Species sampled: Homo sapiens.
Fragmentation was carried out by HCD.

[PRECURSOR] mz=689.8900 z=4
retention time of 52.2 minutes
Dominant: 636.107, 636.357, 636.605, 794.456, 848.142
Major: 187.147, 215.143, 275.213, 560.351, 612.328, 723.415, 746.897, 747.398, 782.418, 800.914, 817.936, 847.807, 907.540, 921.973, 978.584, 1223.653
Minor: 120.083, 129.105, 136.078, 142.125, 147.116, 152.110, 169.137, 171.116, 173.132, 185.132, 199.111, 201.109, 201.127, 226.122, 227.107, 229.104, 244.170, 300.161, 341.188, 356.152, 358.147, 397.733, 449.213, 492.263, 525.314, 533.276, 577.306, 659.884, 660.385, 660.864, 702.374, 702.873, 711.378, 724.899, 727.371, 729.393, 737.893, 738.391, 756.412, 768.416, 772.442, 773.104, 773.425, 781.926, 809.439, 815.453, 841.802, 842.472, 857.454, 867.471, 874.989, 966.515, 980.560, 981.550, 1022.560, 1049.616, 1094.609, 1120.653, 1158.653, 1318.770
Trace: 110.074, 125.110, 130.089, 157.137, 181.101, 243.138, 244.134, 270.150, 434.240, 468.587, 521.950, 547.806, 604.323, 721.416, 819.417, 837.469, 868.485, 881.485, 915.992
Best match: TITGLNVLRIIN(deam)EPTAAAIAYGLDKK [leaning]; TITGLN(deam)VLRIINEPTAAAIAYGLDKK [doubtful]
Protein's organism: Homo sapiens
Assigned peaks for the first candidate: y1-H2O 129.11, y1-NH3 130.09, imm. Y 136.08, y1 147.12, a2 187.15, b2 215.14, int TAA-H2O 226.12, int TAA 244.13, int PTA 270.15, y2 275.21, int PTAA 341.19, y7²⁺ 397.73, int YGLD 449.21, y10²⁺ 525.31, y5 560.35, y13²⁺ 659.88, y13²⁺+i 660.39, y6 723.42, y15²⁺ 781.93, y7 794.46, y8 907.54, y9 978.58, y10 1049.62, y11 1120.65, y13 1318.77